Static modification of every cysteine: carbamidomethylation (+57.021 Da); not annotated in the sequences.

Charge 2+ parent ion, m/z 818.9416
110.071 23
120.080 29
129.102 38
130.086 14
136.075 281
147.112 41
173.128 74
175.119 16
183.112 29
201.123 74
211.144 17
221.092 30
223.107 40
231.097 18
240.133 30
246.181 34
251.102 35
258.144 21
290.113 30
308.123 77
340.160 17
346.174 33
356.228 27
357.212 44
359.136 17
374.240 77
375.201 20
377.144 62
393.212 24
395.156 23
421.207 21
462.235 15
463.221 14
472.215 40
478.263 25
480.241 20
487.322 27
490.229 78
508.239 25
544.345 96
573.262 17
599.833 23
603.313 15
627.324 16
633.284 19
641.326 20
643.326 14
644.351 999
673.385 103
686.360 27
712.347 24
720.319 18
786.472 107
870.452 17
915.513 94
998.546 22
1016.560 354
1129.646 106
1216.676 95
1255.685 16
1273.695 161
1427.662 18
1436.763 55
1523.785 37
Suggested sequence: ISYGSITELEGIQVK (0.99)
Mods: none
Error: -2.0 ppm
Intensity explained: 63%
Cleavages seen: 14 of 14
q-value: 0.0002
Measured neutral mass: 1635.869 Da
Stretches of unproven order: none
Interpreted peaks:
110.071 23 none
120.080 29 none
129.102 38 y1-H2O
130.086 14 y1-NH3
136.075 281 imm(Y)
147.112 41 y1
173.128 74 a2
175.119 16 none
183.112 29 b2-H2O
201.123 74 b2
211.144 17 none
221.092 30 internal YG
223.107 40 internal SY-CO
231.097 18 internal TE
240.133 30 internal GSI-H2O
246.181 34 y2
251.102 35 internal SY
258.144 21 internal GSI
290.113 30 internal SYG-H2O
308.123 77 internal SYG
340.160 17 none
346.174 33 b3-H2O
356.228 27 y3-H2O
357.212 44 y3-NH3
359.136 17 none
374.240 77 y3
375.201 20 none
377.144 62 none
393.212 24 a4
395.156 23 internal SYGS
421.207 21 b4
462.235 15 none
463.221 14 none
472.215 40 none
478.263 25 none
480.241 20 a5
487.322 27 y4
490.229 78 b5-H2O
508.239 25 b5
544.345 96 y5
573.262 17 none
599.833 23 y11-H2O^2+
603.313 15 b6-H2O
627.324 16 none
633.284 19 none
641.326 20 none
643.326 14 none
644.351 999 none
673.385 103 y6
686.360 27 none
712.347 24 none
720.319 18 none
786.472 107 y7
870.452 17 none
915.513 94 y8
998.546 22 y9-H2O
1016.560 354 y9
1129.646 106 y10
1216.676 95 y11
1255.685 16 y12-H2O
1273.695 161 y12
1427.662 18 none
1436.763 55 y13
1523.785 37 y14

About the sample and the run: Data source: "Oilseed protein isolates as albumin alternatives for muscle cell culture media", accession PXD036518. Sample details: organism: Brassica napus; material: rapeseed protein isolate; extract: alkaline extraction, acid precipitation, soluble at pH 7.2, ultrafiltration 3 kDa. Digested with trypsin. Peptides were fragmented with HCD and the spectra were recorded on Orbitrap Exploris 480.